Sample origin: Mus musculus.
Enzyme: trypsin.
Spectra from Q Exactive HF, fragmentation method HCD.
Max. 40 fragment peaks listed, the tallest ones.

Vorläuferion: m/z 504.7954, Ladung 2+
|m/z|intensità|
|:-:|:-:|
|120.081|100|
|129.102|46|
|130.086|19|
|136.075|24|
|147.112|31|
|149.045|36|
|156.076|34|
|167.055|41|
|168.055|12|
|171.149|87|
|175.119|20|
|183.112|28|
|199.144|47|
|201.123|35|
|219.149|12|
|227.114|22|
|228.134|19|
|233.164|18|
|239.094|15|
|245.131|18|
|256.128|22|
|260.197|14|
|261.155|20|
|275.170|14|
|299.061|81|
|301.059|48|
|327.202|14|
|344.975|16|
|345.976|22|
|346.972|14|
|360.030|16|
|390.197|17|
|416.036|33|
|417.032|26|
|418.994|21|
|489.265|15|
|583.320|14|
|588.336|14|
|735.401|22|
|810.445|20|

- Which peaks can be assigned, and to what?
  y1 +H 156.076 | y2 +A 227.114 | y6 583.320 | y9 +AGV 810.445 | b2 +VV 199.144 | b4 +AG 327.202 | a2 171.149 | VAG internal 228.134

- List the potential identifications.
  VVAGVATALAH (confidence 99%)

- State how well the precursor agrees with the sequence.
  Computed m/z 504.7955, giving -0.1 ppm error.